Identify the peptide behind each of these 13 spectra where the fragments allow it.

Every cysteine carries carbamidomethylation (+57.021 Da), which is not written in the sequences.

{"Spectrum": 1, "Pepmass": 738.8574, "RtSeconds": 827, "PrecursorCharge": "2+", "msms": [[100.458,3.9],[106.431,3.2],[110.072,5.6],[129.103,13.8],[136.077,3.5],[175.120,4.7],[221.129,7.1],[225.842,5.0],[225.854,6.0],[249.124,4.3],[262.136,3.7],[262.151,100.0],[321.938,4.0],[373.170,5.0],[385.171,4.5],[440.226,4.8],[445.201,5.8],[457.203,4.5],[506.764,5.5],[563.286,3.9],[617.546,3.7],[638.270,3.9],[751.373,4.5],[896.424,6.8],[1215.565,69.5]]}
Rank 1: TFSEVPDRAPDSR (confidence 80%)
Labelled peaks: 175.120 y1; 221.129 a2; 249.124 b2; 262.151 y2; 440.226 PDRA internal; 457.203 y4-NH3; 506.764 y9++; 896.424 y8-NH3; 1215.565 b11

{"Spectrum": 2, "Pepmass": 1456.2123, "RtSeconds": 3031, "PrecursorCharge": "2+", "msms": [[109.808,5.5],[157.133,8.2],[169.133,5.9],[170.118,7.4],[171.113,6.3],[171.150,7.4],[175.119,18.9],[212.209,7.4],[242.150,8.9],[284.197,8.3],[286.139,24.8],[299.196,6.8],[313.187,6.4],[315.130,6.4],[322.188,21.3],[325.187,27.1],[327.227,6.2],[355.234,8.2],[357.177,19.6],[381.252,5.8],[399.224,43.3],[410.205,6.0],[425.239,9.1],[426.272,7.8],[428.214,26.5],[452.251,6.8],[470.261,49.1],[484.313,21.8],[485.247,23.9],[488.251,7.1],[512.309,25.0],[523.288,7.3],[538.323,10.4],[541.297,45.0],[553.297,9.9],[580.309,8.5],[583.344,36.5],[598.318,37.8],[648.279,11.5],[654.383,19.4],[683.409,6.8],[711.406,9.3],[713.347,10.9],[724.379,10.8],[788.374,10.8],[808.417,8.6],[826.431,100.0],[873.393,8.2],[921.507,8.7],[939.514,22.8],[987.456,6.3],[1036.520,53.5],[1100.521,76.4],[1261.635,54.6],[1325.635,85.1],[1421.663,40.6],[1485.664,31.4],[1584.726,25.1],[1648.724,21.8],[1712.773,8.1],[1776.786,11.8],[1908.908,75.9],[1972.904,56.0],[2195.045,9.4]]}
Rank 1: LDIGLAAGDIPVQYCPQPTNGM[+15.9949]VYFR (confidence 98%)
Mods: oxidation on M22
Bond coverage: 16 of 25
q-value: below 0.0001
Protein match: Presequence protease, mitochondrial (Pitrm1, Q8K411)
Stretches of unproven order: L1-G4, P11-V12, P16-Q17, P18-N20, G21-V23
Labelled peaks: 171.113 IG internal; 175.119 y1; 242.150 GLA internal; 284.197 IGL internal; 286.139 DIG internal; 313.187 GLAA internal; 315.130 AAGD internal; 322.188 y2; 325.187 PVQ internal; 355.234 IGLA internal; 357.177 AGDI internal; 399.224 b4; 410.205 VYF internal; 425.239 DIPV internal; 484.313 a5; 485.247 y3; 488.251 PVQY internal; 512.309 b5; 583.344 b6; 648.279 PVQYC internal; 654.383 b7; 683.409 a8; 711.406 b8; 724.379 y6-CH4SO; 788.374 y6; 808.417 b9-H2O; 826.431 b9; 921.507 b10-H2O; 939.514 b10; 1036.520 y9-CH4SO; 1100.521 y9; 1261.635 y11-CH4SO; 1325.635 y11; 1421.663 y12-CH4SO; 1485.664 y12; 1584.726 y13-CH4SO; 1648.724 y13; 1776.786 y14; 1908.908 y16-CH4SO; 1972.904 y16

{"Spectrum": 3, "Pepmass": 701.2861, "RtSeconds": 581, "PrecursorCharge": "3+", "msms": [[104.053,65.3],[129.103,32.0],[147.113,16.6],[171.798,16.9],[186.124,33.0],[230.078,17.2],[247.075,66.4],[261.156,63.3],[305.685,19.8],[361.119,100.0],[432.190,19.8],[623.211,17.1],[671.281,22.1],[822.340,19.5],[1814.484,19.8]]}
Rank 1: MDNVTDGM[+15.9949]ETSHQTYDNK (confidence 60%)
Labelled peaks: 104.053 immonium M; 129.103 y1-H2O; 147.113 y1; 230.078 DN internal; 247.075 b2; 261.156 y2; 361.119 b3

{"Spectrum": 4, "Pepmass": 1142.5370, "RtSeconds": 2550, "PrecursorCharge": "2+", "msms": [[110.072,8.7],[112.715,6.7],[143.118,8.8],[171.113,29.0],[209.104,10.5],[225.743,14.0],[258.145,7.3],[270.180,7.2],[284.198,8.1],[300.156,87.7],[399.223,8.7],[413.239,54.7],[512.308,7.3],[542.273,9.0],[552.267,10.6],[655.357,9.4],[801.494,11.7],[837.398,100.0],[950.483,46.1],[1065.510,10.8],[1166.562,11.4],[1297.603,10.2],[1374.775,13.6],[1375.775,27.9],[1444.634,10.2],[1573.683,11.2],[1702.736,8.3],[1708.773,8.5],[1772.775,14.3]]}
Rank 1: AVEIVAQEM[+15.9949]MTDLPSTFEEK (confidence 85%) or AVEIVAQEMM[+15.9949]TDLPSTFEEK (confidence 10%)
Positional isomers that this scan does not fully resolve.
Mods: oxidation on M9
Bond coverage: 12 of 19
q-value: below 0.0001
Protein match: Sterol carrier protein 2 (Scp2, P32020)
Stretches of unproven order: A1-V2, A6-Q7, P14-T16, F17-K20
Labelled peaks (top candidate): 143.118 a2; 171.113 b2; 258.145 y2-H2O; 284.198 IVA internal; 300.156 b3; 399.223 LPST internal; 413.239 b4; 512.308 b5; 552.267 y4; 837.398 y7; 950.483 y8; 1065.510 y9; 1166.562 y10; 1297.603 y11; 1444.634 y12; 1573.683 y13; 1708.773 y15-CH4SO; 1772.775 y15

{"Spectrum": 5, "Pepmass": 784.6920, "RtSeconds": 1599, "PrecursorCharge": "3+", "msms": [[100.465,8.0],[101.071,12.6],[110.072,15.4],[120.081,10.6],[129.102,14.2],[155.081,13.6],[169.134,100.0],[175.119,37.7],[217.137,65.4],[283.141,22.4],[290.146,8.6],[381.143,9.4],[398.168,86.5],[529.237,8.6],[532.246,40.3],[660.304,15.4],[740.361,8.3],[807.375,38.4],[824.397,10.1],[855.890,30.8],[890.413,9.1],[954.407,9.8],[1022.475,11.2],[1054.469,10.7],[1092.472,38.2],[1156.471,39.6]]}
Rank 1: LMPGQDPDKTISDM[+15.9949]FQNQDR (confidence 90%)
Mods: oxidation on M14
Bond coverage: 9 of 19
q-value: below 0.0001
Protein match: Peptidyl-prolyl cis-trans isomerase FKBP10 (Fkbp10, Q61576)
Stretches of unproven order: L1-M2, P3-D6, P7-I11, S12-D13, N17-Q18
Labelled peaks: 101.071 immonium Q; 120.081 immonium F; 155.081 PG internal; 175.119 y1; 217.137 a2; 283.141 PGQ internal; 290.146 y2; 398.168 PGQD internal; 532.246 y4; 660.304 y5; 807.375 y6; 855.890 y14++; 890.413 y7-CH4SO; 954.407 y7; 1022.475 y18-CH4SO++; 1054.469 y18++; 1092.472 y9-CH4SO; 1156.471 y9

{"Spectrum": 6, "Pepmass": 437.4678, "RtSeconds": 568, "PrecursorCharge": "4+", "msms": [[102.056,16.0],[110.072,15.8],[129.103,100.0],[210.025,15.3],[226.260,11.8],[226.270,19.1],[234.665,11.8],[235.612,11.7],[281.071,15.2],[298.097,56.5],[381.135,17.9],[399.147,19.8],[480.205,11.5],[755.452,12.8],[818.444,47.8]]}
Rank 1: CHTVESSKPNSLM[+15.9949]LK (confidence 60%)
Labelled peaks: 102.056 immonium E; 110.072 immonium H; 129.103 y1-H2O; 298.097 b2; 381.135 b3-H2O; 399.147 b3; 480.205 b4-H2O; 818.444 y7

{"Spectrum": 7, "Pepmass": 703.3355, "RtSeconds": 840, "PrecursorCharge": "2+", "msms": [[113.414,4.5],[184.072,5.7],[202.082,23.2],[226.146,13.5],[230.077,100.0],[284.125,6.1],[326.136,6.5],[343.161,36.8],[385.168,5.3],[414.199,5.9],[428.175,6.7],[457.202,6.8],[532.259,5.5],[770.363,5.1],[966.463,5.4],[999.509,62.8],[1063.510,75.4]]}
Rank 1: NDIPSTQENLM[+15.9949]K (confidence 90%)
Mods: oxidation on M11
Bond coverage: 3 of 11
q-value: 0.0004
Protein match: Transforming growth factor beta receptor type 3 (Tgfbr3, A0A0R4J097)
Stretches of unproven order: N1-D2, S5-K12
Labelled peaks: 202.082 a2; 230.077 b2; 326.136 b3-NH3; 343.161 b3; 414.199 PSTQ internal; 532.259 y9++; 966.463 y8; 999.509 y9-CH4SO; 1063.510 y9

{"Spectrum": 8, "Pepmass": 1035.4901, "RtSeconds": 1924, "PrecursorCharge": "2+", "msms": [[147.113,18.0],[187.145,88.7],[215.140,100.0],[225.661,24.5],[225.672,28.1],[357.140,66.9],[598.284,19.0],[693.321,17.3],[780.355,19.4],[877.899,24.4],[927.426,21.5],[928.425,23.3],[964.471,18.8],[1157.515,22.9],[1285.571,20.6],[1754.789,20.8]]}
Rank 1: TLTPSGDLQETFSGM[+15.9949]DQVK (confidence 90%)
Mods: oxidation on M15
Bond coverage: 8 of 18
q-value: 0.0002
Protein match: Presequence protease, mitochondrial (Pitrm1, Q8K411)
Stretches of unproven order: T1-L2, P4-L8, E10-T11, G14-V18
Labelled peaks: 147.113 y1; 187.145 a2; 215.140 b2; 357.140 PSGD internal; 598.284 PSGDLQ internal; 693.321 y6; 780.355 y7; 877.899 y16++; 927.426 y8; 928.425 y17++; 964.471 y9-CH4SO; 1157.515 y10; 1285.571 y11; 1754.789 y16

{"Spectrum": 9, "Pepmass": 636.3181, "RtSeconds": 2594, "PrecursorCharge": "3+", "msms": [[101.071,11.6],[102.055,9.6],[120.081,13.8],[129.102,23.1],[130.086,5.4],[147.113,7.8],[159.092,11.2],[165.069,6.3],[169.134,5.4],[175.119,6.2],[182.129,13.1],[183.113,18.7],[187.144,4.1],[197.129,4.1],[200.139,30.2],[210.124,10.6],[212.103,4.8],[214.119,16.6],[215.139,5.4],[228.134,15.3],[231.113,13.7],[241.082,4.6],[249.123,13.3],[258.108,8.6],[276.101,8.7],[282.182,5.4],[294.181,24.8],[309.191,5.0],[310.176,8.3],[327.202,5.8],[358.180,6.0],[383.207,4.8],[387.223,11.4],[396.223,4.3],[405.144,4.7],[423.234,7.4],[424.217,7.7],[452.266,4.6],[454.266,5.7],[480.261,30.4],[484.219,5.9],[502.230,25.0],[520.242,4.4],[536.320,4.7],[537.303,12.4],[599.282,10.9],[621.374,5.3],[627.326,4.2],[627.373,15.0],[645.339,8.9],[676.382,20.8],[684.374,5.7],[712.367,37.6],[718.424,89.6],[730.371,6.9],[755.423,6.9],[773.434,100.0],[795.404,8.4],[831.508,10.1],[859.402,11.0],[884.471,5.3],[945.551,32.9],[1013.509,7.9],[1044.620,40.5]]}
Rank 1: EFKDPLM[+15.9949]QEPPVWFK (confidence 99%)
Mods: oxidation on M7
Bond coverage: 7 of 14
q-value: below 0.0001
Protein match: Sigma intracellular receptor 2 (Tmem97, Q8VD00)
Stretches of unproven order: E1-D4, P5-L6, M7-E9, P11-V12
Labelled peaks: 101.071 immonium Q; 102.055 a1; 120.081 immonium F; 129.102 y1-H2O; 130.086 y1-NH3; 147.113 y1; 159.092 immonium W; 169.134 PV-CO internal; 197.129 PV internal; 249.123 a2; 258.108 QE internal; 276.101 M[+15.9949]Q internal; 294.181 y2; 358.180 PLM[+15.9949] internal; 383.207 PVW internal; 387.223 y6++; 405.144 M[+15.9949]QE internal; 454.266 KDPL internal; 480.261 y3; 502.230 b4-H2O; 520.242 b4; 599.282 b5-H2O; 627.326 PPVWF internal; 676.382 y5; 712.367 b6-H2O; 730.371 b6; 773.434 y6; 859.402 b7-H2O; 884.471 y7-H2O; 1013.509 y8-NH3

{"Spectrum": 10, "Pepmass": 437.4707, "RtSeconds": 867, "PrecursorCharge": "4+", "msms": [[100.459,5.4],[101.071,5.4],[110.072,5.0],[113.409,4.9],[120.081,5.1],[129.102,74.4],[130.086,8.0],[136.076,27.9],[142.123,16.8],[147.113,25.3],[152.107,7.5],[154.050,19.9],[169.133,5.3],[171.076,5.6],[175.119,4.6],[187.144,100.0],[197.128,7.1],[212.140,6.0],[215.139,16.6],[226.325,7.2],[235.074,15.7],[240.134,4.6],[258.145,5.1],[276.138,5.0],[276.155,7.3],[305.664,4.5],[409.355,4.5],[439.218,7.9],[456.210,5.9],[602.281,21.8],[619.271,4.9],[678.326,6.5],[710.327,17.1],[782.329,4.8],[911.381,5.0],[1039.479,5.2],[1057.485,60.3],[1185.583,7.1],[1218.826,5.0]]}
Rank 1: LTLSM[+15.9949]KPDDKYYEK (confidence 99%)
Mods: oxidation on M5
Bond coverage: 8 of 13
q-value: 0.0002
Protein match: Presequence protease, mitochondrial (Pitrm1, Q8K411)
Stretches of unproven order: L1-T2, S4-M5, P7-K10
Labelled peaks: 129.102 y1-H2O; 130.086 y1-NH3; 136.076 immonium Y; 147.113 y1; 187.144 a2; 197.128 b2-H2O; 215.139 b2; 235.074 SM[+15.9949] internal; 258.145 y2-H2O; 276.138 M[+15.9949]K internal; 276.155 y2; 439.218 y3; 456.210 KPDD internal; 602.281 y4; 619.271 PDDKY internal; 678.326 y11-CH4SO++; 710.327 y11++; 1039.479 y8-H2O; 1057.485 y8; 1185.583 y9

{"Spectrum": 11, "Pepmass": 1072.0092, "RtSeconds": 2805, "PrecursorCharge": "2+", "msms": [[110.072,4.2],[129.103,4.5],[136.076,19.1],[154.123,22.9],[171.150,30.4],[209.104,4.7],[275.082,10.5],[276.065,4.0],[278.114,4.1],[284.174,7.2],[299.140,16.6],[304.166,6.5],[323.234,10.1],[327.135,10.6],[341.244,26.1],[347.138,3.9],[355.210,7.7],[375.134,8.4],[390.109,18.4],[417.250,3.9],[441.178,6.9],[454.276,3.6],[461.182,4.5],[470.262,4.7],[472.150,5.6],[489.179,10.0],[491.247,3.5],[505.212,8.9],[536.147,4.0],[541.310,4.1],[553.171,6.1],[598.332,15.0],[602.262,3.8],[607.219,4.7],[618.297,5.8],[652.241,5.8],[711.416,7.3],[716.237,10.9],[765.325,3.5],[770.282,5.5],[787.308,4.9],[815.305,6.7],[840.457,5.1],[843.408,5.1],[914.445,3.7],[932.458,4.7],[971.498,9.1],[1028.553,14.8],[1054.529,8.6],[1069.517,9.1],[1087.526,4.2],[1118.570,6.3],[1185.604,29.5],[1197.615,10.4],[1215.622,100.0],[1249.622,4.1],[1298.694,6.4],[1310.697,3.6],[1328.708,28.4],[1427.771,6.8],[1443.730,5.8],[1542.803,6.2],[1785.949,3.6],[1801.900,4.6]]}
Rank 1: YYNCDVLPFMEIGSVAHK (confidence 90%)
Mods: only the fixed ones
Bond coverage: 15 of 17
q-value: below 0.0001
Protein match: Protein wntless homolog (Wls, Q6DID7)
Stretches of unproven order: H17-K18
Labelled peaks: 110.072 immonium H; 129.103 y1-H2O; 136.076 immonium Y; 209.104 AH internal; 275.082 NC internal; 276.065 CD internal; 278.114 YN internal; 284.174 y2; 299.140 a2; 327.135 b2; 355.210 y3; 375.134 CDV internal; 390.109 NCD internal; 441.178 b3; 454.276 y4; 489.179 NCDV internal; 505.212 PFME internal; 541.310 y5; 553.171 YNCD internal; 598.332 y6; 618.297 PFMEI internal; 711.416 y7; 716.237 b5; 787.308 a6; 815.305 b6; 840.457 y8; 843.408 y15-NH3++; 971.498 y9; 1118.570 y10; 1197.615 y11-H2O; 1215.622 y11; 1310.697 y12-H2O; 1328.708 y12; 1427.771 y13; 1542.803 y14

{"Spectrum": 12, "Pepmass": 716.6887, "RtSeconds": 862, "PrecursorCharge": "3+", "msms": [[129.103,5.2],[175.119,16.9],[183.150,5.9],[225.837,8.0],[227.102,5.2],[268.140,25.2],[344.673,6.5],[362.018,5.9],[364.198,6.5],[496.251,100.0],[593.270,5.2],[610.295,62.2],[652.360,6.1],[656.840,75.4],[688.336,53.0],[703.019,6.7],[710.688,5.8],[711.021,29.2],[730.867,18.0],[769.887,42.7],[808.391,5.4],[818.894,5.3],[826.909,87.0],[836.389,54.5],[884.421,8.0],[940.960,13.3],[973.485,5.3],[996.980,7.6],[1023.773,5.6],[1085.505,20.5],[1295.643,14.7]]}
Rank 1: [-17.0265]-QRLDNPEPISNGRPQSNSR (confidence 90%)
Mods: cyclisation to pyroglutamate on the N-terminus
Bond coverage: 7 of 18
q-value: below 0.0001
Protein match: Presenilin-1 (Psen1, P49769)
Stretches of unproven order: Q1-R2, P6-E7, P8-R13, P14-S18
Labelled peaks: 175.119 y1; 227.102 PE internal; 268.140 b2; 344.673 y6++; 364.198 b3-NH3; 496.251 b4; 593.270 b5-NH3; 610.295 b5; 656.840 y12++; 688.336 y6; 710.688 prec-H2O+++; 711.021 prec-NH3+++; 730.867 b13++; 769.887 y14++; 808.391 a7; 826.909 y15++; 836.389 b7; 884.421 y16++; 940.960 y17++; 1085.505 y10-NH3; 1295.643 y12-NH3

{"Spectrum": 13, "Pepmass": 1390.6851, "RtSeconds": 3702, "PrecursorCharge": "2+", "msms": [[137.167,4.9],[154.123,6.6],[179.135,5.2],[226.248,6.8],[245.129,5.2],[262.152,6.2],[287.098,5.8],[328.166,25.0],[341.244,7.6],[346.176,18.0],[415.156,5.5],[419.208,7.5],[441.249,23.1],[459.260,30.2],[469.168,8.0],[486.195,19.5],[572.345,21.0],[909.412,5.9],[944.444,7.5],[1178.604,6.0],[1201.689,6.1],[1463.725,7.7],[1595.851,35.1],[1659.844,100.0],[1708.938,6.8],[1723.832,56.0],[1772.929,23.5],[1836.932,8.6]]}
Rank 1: DNGQAPFTIIPVFSDLSILGM[+15.9949]EPM[+15.9949]R (confidence 90%)
Mods: oxidation on M21 and oxidation on M24
Bond coverage: 7 of 24
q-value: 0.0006
Protein match: NPC intracellular cholesterol transporter 1 (Npc1, O35604)
Stretches of unproven order: D1-G3, P6-I9, P11-D15, L16-E22, P23-R25
Labelled peaks: 287.098 b3; 328.166 PFT-H2O internal; 346.176 PFT internal; 415.156 b4; 419.208 y3; 459.260 PFTI internal; 469.168 b5-NH3; 486.195 b5; 572.345 PFTII internal; 944.444 b9; 1178.604 y10; 1463.725 y13-CH4SO; 1659.844 y15-CH4SO; 1723.832 y15; 1772.929 y16-CH4SO; 1836.932 y16

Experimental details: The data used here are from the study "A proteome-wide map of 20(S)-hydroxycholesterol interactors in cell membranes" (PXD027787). Source organism: Mus musculus. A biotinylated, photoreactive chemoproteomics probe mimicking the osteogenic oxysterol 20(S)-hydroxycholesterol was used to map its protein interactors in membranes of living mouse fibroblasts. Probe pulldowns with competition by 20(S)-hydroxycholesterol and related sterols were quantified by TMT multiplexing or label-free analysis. Biotinylated probe pulldowns from NIH3T3 cell lysates; on-bead reduction, alkylation and trypsin digestion; C18 stage-tip desalting; TMT6/TMT10 labelling or label-free; Orbitrap Eclipse with real-time search and Q Exactive HF. Sample conditions: strain: NIH3T3; material: cell lysate; extract: biotinylated 20(S)-hydroxycholesterol probe pulldown. Proteins were digested with trypsin. MS2 fragmentation method: HCD.